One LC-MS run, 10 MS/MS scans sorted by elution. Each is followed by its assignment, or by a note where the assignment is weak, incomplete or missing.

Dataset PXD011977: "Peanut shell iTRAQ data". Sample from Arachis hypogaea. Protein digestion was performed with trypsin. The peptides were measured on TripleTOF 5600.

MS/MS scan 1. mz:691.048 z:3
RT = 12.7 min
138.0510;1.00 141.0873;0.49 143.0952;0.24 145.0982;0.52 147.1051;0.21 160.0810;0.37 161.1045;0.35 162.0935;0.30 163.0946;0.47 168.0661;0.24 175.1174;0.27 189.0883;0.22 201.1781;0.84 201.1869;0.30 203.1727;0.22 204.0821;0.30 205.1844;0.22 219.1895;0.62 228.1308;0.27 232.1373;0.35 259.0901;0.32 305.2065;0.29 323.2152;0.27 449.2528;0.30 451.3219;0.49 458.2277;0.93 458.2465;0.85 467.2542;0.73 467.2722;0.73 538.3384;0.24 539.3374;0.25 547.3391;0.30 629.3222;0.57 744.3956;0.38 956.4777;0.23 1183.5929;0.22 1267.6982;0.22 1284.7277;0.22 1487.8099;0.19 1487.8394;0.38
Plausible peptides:
- (itraq8)-K(itraq8)QVEIEYDPEGR | probable
Intensity explained: 13% | Bond coverage: 4 of 11 | Order not shown by the fragments: K1-E4, I5-D8, P9-E10
Peak identities: 175.1174 -> y1; 232.1373 -> y2; 458.2277 -> y4; 538.3384 -> b4-H2O 2+; 547.3391 -> b4 2+

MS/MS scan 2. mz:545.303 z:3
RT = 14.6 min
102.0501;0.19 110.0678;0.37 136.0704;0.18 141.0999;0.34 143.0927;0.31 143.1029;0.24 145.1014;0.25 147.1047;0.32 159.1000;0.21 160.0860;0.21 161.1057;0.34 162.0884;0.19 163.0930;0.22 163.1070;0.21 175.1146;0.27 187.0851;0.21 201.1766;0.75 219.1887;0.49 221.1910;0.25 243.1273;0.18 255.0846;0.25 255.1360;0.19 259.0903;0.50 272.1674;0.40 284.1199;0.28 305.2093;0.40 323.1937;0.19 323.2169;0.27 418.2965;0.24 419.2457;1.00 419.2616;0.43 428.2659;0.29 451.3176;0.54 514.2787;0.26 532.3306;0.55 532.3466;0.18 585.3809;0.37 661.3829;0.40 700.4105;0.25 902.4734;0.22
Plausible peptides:
- (itraq8)-NIEAYQC(cam)K(itraq8) | possible
- (itraq8)-NLEASNDVTIPR isolated at M+1 | unlikely
Different peptides fit this precursor.
Peak identities under the best match: 419.2616 -> b1; 451.3176 -> y1; 532.3466 -> b2; 661.3829 -> b3; 902.4734 -> y4

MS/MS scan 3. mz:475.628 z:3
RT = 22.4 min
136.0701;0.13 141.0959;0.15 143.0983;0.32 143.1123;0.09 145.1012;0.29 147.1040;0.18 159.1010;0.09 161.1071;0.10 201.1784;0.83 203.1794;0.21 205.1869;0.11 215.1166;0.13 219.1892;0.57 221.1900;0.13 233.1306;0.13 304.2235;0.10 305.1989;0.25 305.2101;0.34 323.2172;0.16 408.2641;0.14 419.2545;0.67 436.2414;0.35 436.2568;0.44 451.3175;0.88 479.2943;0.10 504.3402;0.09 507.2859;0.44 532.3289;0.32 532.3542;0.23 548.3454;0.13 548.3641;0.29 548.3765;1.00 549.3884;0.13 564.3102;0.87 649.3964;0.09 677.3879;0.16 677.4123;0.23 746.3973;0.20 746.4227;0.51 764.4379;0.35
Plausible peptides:
- (itraq8)-MAGLSIPK(itraq8) | confident
Intensity explained: 45% | Bond coverage: 7 of 7 | Order not shown by the fragments: none
Peak identities: 305.2101 -> tag ion; 408.2641 -> a1; 436.2568 -> b1; 451.3175 -> y1; 479.2943 -> a2; 507.2859 -> b2; 548.3765 -> y2; 564.3102 -> b3; 649.3964 -> a4; 677.3879 -> b4; 746.4227 -> b5-H2O; 764.4379 -> b5

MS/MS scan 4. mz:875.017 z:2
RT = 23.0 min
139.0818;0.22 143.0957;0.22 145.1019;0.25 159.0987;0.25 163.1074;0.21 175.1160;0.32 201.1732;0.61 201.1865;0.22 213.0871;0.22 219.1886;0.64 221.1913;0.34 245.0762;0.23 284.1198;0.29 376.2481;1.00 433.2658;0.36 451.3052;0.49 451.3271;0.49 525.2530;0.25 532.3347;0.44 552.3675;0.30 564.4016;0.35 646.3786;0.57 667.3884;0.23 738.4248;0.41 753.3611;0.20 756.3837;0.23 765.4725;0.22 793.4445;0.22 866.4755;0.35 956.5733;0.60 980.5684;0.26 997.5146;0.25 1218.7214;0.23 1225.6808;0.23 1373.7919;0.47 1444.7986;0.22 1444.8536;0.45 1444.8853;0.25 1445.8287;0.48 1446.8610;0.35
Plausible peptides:
- (itraq8)-AGVNFYTQIK(itraq8) | confident
Intensity explained: 32% | Bond coverage: 7 of 9 | Order not shown by the fragments: Y6-Q8
Peak identities: 376.2481 -> b1; 433.2658 -> b2; 451.3271 -> y1; 532.3347 -> b3; 564.4016 -> y2; 646.3786 -> b4; 793.4445 -> b5; 956.5733 -> y5; 1373.7919 -> y9

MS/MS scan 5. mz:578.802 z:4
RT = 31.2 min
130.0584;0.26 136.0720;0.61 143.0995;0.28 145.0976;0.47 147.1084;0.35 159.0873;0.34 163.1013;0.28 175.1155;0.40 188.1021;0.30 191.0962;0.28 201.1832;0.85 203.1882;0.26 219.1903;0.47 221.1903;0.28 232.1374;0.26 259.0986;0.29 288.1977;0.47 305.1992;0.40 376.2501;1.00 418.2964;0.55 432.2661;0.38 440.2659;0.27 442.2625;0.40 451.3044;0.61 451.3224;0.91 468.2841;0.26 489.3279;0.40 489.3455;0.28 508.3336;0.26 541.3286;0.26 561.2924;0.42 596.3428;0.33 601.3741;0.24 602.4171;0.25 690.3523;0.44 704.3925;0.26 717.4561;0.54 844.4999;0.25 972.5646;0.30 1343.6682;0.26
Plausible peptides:
- (itraq8)-ALIDATSSETSLEEETGVR | probable
Intensity explained: 22% | Bond coverage: 7 of 18 | Order not shown by the fragments: A5-E13, E15-V18
Peak identities: 175.1155 -> y1; 376.2501 -> b1; 489.3279 -> b2; 561.2924 -> y5; 602.4171 -> b3; 690.3523 -> y6; 717.4561 -> b4

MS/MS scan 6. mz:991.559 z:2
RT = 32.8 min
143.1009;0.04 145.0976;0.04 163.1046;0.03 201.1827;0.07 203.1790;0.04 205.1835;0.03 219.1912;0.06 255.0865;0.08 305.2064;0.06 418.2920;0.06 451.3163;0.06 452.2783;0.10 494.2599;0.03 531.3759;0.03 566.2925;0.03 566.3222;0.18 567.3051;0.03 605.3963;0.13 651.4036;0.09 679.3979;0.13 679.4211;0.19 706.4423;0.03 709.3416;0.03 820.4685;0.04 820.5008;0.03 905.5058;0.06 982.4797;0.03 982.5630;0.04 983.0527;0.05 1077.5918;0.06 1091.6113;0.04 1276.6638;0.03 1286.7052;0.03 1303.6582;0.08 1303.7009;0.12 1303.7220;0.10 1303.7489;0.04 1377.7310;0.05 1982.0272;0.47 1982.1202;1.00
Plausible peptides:
- (itraq8)-FNIPEWANTPGK(itraq8) | confident
Intensity explained: 31% | Bond coverage: 8 of 11 | Order not shown by the fragments: P4-E5, W6-A7, P10-G11
Peak identities: 451.3163 -> y1; 452.2783 -> b1; 566.3222 -> b2; 605.3963 -> y3; 651.4036 -> a3; 679.3979 -> b3; 706.4423 -> y4; 820.4685 -> y5; 905.5058 -> b5; 982.5630 -> p-H2O 2+; 983.0527 -> p-NH3 2+; 1077.5918 -> y7; 1276.6638 -> b8; 1303.7009 -> y9; 1377.7310 -> b9

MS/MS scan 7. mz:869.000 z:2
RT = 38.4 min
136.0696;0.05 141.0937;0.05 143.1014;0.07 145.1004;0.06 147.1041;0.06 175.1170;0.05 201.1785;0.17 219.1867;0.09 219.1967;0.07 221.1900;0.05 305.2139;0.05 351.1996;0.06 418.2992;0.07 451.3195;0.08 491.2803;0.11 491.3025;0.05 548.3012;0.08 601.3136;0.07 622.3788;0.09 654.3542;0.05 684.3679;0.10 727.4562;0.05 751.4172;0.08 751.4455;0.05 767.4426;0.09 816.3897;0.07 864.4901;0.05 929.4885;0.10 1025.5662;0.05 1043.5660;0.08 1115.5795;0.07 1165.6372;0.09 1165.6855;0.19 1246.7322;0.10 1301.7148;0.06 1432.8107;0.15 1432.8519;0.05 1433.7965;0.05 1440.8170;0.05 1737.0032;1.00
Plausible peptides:
- (itraq8)-WYLENYK(itraq8)L | probable
Intensity explained: 6% | Bond coverage: 3 of 7 | Order not shown by the fragments: W1-Y2, E4-N5, Y6-L8
Peak identities: 305.2139 -> tag ion; 654.3542 -> b2; 727.4562 -> y3; 767.4426 -> b3

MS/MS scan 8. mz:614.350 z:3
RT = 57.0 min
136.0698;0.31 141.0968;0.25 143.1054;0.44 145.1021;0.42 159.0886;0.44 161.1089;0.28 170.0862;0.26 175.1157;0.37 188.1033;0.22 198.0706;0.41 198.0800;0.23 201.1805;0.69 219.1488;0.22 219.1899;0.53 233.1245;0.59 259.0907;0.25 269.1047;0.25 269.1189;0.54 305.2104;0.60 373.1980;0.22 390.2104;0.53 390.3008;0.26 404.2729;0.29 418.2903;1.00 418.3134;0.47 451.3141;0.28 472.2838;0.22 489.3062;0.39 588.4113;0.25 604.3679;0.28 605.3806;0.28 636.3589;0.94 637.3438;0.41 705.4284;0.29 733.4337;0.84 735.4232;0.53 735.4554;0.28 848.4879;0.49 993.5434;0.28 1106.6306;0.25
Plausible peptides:
- (itraq8)-IWEPYLVFVSQR | confident
Intensity explained: 32% | Bond coverage: 7 of 11 | Order not shown by the fragments: E3-Y5, F8-V9, S10-Q11
Peak identities: 175.1157 -> y1; 390.2104 -> y3; 390.3008 -> a1; 418.2903 -> b1; 604.3679 -> b2; 636.3589 -> y5; 705.4284 -> a3; 735.4232 -> y6; 848.4879 -> y7; 993.5434 -> b5; 1106.6306 -> b6

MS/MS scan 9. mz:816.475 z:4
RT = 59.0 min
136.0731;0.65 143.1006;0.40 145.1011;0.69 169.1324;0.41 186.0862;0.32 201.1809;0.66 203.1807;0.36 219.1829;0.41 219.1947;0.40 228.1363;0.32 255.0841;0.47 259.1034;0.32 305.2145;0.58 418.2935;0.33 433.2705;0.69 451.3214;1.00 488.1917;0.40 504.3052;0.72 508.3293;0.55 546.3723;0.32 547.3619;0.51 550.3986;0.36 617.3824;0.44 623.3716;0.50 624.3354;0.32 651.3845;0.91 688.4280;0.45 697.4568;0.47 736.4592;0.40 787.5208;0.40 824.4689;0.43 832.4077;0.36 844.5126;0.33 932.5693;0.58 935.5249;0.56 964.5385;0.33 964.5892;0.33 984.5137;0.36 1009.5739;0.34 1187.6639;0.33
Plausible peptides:
- (itraq8)-LQAAVGASGGAMIIAGTSEVILNHFVK(itraq8) | probable
Intensity explained: 22% | Bond coverage: 8 of 26 | Order not shown by the fragments: Q2-A3, V5-G6, A7-A11, M12-A15, G16-H24, F25-V26
Peak identities: 186.0862 -> int. GGA; 418.2935 -> b1; 451.3214 -> y1; 617.3824 -> b3; 688.4280 -> b4; 697.4568 -> y3; 824.4689 -> y12 2+; 844.5126 -> b6; 1187.6639 -> b11

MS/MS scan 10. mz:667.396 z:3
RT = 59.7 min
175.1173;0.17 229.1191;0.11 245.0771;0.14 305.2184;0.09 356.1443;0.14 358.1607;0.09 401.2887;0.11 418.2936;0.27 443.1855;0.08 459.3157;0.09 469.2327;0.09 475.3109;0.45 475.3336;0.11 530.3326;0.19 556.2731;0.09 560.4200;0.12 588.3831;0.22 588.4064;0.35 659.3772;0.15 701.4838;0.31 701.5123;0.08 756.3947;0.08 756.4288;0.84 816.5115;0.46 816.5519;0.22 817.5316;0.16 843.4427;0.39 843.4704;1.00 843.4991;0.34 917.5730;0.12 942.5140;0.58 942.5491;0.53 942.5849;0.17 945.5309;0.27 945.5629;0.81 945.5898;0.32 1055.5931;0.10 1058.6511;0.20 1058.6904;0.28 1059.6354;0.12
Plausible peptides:
- (itraq8)-LGLIDEIVSPEELLR | confident
Intensity explained: 63% | Bond coverage: 13 of 14 | Order not shown by the fragments: none
Peak identities: 175.1173 -> y1; 229.1191 -> int. ID; 245.0771 -> int. DE; 356.1443 -> int. PEE; 358.1607 -> int. IDE; 401.2887 -> y3; 418.2936 -> b1; 469.2327 -> int. PEEL; 475.3109 -> b2; 530.3326 -> y4; 588.4064 -> b3; 659.3772 -> y5; 701.4838 -> b4; 756.4288 -> y6; 816.5115 -> b5; 843.4704 -> y7; 942.5140 -> y8; 945.5629 -> b6; 1055.5931 -> y9; 1058.6511 -> b7